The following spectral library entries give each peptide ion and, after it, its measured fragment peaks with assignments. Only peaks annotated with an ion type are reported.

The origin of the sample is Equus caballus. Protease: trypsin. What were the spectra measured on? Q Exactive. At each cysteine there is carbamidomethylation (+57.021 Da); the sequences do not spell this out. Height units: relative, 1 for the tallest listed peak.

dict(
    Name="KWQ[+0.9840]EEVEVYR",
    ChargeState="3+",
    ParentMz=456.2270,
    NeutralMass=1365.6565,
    mz=np.array([102.055, 136.076, 158.093, 159.092, 175.119, 201.124, 229.119, 315.182, 321.156, 338.182, 388.135, 426.216, 437.251, 444.224, 548.283, 566.294, 573.268, 665.363, 702.310]),
    ab=np.array([0.627, 1.000, 0.198, 0.094, 0.830, 0.156, 0.170, 0.085, 0.328, 0.470, 0.082, 0.090, 0.678, 0.092, 0.281, 0.950, 0.099, 0.193, 0.187]),
    assignment=["imm E", "imm Y", "b2++", "imm W", "y1", "int EV-CO", "int EV", "b2", "y2-NH3", "y2", "int Q[+0.9840]EE", "b3-H2O", "y3", "b3", "y4-H2O", "y4", "b4", "y5", "b5"]
)
Confidence: confident, 98%

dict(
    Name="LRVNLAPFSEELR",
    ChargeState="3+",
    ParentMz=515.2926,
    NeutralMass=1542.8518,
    mz=np.array([102.055, 120.081, 158.093, 175.119, 288.203, 483.304, 568.393, 596.388, 633.321, 639.431, 667.425, 780.389, 877.440]),
    ab=np.array([0.095, 1.000, 0.152, 0.330, 0.360, 0.751, 0.864, 0.743, 0.669, 0.446, 0.427, 0.482, 0.949]),
    assignment=["imm E", "imm F", "y1-NH3", "y1", "y2", "b4", "a5", "b5", "y5", "a6", "b6", "y6", "y7"]
)
Confidence: confident, 99%

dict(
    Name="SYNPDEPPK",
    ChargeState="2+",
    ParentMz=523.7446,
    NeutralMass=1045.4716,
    mz=np.array([129.102, 136.076, 147.113, 223.108, 244.166, 251.103, 341.218, 341.673, 452.250, 470.261, 682.339, 796.383]),
    ab=np.array([0.108, 0.332, 0.094, 1.000, 0.213, 0.127, 0.531, 0.082, 0.089, 0.075, 0.156, 0.078]),
    assignment=["y1-H2O", "imm Y", "y1", "a2", "y2", "b2", "y3", "y6++", "y4-H2O", "y4", "y6", "y7"]
)
Confidence: confident, 99%